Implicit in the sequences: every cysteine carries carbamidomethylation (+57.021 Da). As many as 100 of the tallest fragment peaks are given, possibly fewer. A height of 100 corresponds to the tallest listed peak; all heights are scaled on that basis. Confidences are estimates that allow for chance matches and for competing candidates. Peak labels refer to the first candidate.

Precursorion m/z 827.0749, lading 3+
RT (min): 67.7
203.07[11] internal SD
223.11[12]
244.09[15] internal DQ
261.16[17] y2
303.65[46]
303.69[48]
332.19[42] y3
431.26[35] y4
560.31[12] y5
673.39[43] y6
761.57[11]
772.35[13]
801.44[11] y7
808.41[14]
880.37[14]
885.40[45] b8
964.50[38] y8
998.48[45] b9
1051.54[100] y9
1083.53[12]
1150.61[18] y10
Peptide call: KLDNNADNLSDQVSYQLEVANK as its M+1 isotope
Est. probability: 0.80
Other possibilities: KLDDNADNLSDQVSYQLEVANK [0.05]
Measured neutral mass: 2478.203 Da (M+1 peak)

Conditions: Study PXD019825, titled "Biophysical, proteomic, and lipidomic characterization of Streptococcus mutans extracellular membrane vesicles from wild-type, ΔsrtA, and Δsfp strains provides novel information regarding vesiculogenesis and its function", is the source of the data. The sample originates from Streptococcus mutans serotype C. Conditions of this sample: material: cytoplasmic membrane; medium: Terleckyj defined medium; genotype: wild type. The digestion used trypsin. The mass spectrometer was Q Exactive HF.